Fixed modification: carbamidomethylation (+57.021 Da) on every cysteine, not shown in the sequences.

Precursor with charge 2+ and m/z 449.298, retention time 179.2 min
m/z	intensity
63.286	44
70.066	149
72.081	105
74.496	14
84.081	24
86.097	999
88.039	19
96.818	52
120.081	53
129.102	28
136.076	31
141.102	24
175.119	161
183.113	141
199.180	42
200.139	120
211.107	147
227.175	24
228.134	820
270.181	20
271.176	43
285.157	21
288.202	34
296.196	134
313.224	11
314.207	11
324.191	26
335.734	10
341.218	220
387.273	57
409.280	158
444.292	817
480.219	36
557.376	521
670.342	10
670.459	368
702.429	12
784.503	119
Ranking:
  LNLLGVLR (firm)
Bond coverage: 7 of 7
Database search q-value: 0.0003
Explained peaks: 86.10 is L/I immonium, 228.13 is b2, 444.29 is y4, 557.38 is y5, 670.46 is y6, 341.22 is b3, 175.12 is y1, 211.11 is b2-NH3, 200.14 is a2, 784.50 is y7, 72.08 is V immonium, 387.27 is y3, 271.18 is y2-NH3, 199.18 is int(LL-CO), 288.20 is y2, 324.19 is b3-NH3, 227.18 is int(LL), 270.18 is int(LGV), 313.22 is a3, 335.73 is y6(2+)

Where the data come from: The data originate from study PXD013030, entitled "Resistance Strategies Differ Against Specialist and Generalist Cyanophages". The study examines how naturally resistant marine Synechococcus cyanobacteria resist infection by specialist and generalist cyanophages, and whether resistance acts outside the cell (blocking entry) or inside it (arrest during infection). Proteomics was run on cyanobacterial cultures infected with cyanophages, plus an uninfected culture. The sample: organism: Synechococcus; treatment: cyanophage infection. The sample was digested using trypsin. Which instrument and fragmentation? Q Exactive and HCD.